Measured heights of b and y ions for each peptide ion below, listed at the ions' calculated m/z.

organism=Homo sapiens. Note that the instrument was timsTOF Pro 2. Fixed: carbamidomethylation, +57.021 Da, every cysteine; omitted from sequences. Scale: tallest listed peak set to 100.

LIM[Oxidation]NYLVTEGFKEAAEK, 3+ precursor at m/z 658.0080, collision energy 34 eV
488.254 (65) [b4+],
555.277 (100) [y10++],
604.812 (77) [y11++],
651.317 (71) [b5+],
661.354 (68) [y12++],
799.907 (76) [y14++],
863.470 (53) [b7+],
873.424 (47) [y15++],
879.457 (61) [y8+],
1008.500 (49) [y9+],
1208.616 (37) [y11+],
1321.700 (38) [y12+]

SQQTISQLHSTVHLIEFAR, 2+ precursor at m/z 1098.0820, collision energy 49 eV
445.204 (100) [b4+],
558.288 (90) [b5+],
645.320 (67) [b6+],
885.494 (44) [y7+],
984.562 (27) [y8+],
1023.522 (99) [b9+],
1309.701 (71) [y11+],
1673.897 (61) [b15+]

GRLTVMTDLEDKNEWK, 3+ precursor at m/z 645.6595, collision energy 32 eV
333.192 (44) [y2+],
352.690 (48) [y5++],
428.262 (59) [b4+],
437.726 (31) [b8++],
474.725 (57) [y7++],
494.268 (59) [b9++],
527.330 (52) [b5+],
531.267 (4) [y8++],
576.278 (27) [y4+],
639.304 (100) [y10++],
658.370 (23) [b6+],
704.373 (39) [y5+],
704.824 (71) [y11++],
737.372 (41) [b13++],
801.893 (52) [b14++],
819.400 (18) [y6+],
861.424 (50) [y14++],
874.445 (21) [b8+],
894.933 (65) [b15++],
948.442 (56) [y7+],
987.529 (41) [b9+],
1061.526 (28) [y8+],
1116.572 (28) [b10+],
1176.553 (31) [y9+],
1231.599 (29) [b11+]